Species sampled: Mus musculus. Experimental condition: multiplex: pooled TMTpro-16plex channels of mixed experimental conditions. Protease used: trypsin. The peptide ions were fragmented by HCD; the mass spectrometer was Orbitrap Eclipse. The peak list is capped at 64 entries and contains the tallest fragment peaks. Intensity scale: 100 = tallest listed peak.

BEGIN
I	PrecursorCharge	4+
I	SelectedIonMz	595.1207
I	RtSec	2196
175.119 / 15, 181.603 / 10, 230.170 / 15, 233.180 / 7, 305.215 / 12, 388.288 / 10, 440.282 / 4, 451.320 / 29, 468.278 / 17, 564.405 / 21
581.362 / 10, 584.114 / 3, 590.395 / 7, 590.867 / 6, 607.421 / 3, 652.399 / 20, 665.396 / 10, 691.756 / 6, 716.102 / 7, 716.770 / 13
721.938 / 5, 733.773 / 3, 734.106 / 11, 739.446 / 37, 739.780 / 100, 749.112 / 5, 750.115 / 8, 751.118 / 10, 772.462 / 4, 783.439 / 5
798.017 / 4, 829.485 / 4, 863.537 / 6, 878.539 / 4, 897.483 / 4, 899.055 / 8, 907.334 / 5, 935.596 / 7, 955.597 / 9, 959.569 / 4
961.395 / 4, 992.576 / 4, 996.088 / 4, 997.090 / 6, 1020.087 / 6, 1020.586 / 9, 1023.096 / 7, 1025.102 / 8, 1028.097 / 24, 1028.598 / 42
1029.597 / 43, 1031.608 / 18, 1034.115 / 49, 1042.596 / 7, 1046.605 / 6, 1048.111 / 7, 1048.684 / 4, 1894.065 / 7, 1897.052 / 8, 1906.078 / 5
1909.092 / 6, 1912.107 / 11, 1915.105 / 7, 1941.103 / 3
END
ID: [TMTpro]-YLAMNK[TMTpro]LTNIK[TMTpro]R - 99%
Modifications: a TMTpro tag on the N-terminus, a TMTpro tag on K6 and a TMTpro tag on K11; Formula: C89[13C]21H188N22[15N]6O26S; Calculated monoisotopic mass: 2376.4497 Da; Precursor mass error: +1.7 ppm; Share of listed intensity explained: 21%; Cleavages seen: 11 of 11; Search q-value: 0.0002; Source protein: Histidine--tRNA ligase, cytoplasmic (Hars1, Q61035); Protein positions: 138-149; Species: Mus musculus
Peak labels:
* 175.12 = y(1)
* 305.22 = whole tag
* 440.28 = a(1)
* 468.28 = b(1)
* 581.36 = b(2)
* 590.40 = y(2)-NH3
* 590.87 = precursor-NH3++++
* 607.42 = y(2)
* 652.40 = b(3)
* 665.40 = b(6)++
* 721.94 = b(7)++
* 772.46 = b(8)++
* 783.44 = b(4)
* 798.02 = y(8)++
* 829.49 = b(9)++
* 863.54 = y(9)++
* 897.48 = b(5)
* 899.06 = y(10)++
* 935.60 = y(5)
* 955.60 = y(11)++
* 1048.68 = y(6)